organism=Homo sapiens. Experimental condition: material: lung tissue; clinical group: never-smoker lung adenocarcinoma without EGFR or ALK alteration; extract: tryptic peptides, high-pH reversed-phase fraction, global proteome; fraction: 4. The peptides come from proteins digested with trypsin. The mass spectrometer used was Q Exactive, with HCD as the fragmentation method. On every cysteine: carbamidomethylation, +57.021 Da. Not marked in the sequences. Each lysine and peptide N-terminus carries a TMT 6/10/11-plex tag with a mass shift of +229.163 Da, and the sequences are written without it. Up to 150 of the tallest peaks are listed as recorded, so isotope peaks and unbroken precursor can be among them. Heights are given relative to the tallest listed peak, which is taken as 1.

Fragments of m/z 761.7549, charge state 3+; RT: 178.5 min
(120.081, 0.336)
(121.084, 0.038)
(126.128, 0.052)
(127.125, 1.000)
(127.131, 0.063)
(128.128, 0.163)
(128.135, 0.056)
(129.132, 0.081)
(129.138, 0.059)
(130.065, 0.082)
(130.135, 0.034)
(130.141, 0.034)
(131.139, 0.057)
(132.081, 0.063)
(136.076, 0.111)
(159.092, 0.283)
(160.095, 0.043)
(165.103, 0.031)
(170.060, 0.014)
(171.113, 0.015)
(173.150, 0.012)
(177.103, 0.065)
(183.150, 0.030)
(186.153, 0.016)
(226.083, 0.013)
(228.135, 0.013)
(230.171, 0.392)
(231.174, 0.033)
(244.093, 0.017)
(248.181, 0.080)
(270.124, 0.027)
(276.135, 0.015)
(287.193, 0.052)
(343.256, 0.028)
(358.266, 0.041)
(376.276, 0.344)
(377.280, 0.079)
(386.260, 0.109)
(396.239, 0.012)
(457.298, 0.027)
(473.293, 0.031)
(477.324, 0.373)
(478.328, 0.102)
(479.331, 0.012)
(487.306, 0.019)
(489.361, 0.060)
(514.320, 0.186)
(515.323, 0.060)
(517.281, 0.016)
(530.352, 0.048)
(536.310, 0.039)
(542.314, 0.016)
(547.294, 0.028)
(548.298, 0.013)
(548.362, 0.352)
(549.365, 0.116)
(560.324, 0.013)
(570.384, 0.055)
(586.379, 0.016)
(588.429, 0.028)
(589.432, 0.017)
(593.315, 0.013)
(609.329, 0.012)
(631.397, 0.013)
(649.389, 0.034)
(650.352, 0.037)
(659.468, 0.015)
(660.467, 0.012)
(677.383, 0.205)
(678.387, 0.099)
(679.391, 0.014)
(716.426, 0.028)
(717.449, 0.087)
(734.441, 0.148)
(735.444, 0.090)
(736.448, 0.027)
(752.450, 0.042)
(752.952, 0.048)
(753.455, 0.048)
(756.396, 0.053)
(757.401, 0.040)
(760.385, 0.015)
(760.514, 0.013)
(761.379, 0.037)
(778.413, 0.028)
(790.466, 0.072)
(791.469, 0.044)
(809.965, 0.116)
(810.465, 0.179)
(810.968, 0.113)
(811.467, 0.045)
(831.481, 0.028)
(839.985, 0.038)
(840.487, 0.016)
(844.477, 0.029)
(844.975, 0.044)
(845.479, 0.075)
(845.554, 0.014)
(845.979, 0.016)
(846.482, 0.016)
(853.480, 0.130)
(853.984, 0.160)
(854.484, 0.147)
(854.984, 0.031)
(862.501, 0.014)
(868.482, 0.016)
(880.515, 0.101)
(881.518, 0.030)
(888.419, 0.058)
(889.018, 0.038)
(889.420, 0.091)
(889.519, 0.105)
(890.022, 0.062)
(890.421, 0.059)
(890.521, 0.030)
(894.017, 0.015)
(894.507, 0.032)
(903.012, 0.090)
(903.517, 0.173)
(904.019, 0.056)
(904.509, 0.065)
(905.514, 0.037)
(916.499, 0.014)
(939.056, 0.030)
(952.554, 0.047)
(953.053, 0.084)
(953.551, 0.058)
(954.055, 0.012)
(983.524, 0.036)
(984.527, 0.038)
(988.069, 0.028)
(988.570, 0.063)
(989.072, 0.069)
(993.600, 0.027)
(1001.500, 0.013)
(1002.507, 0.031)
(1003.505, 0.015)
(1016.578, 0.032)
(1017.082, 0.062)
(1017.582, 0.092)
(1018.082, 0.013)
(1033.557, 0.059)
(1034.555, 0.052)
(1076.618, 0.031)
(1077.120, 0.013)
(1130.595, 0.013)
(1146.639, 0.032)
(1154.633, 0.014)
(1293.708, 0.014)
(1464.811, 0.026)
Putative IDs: {"LNLFYLANDVIQNCK": "99%"}
Elemental formula: C98[13C]8H169N23[15N]2O28S | Monoisotopic mass: 2282.2499 Da | Share of listed intensity explained: 34% | Cleavages seen: 11 of 14 | Source protein: Regulation of nuclear pre-mRNA domain-containing protein 2 (RPRD2, Q5VT52) | Position in protein: 75-89 | Residues the ladder does not order: A7-D9, V10-I11
Fragment annotation: imm. F at 120.08, imm. F M+1 at 121.08, tag reporter at 126.13, tag reporter at 127.13, tag reporter at 127.13, tag reporter at 128.13, tag reporter at 128.14, tag reporter at 129.13, tag reporter at 129.14, tag reporter at 130.14, tag reporter at 130.14, tag reporter at 131.14, imm. Y at 136.08, whole tag at 230.17, whole tag M+1 at 231.17, b1 at 343.26, y1-H2O at 358.27, y1 at 376.28, y1 M+1 at 377.28, b2 at 457.30, y2 at 536.31, b3 at 570.38, y3 at 650.35, b4 at 717.45, y4 at 778.41, b5-H2O at 862.50, b5 at 880.52, b5 M+1 at 881.52, b6 at 993.60, b9 at 1293.71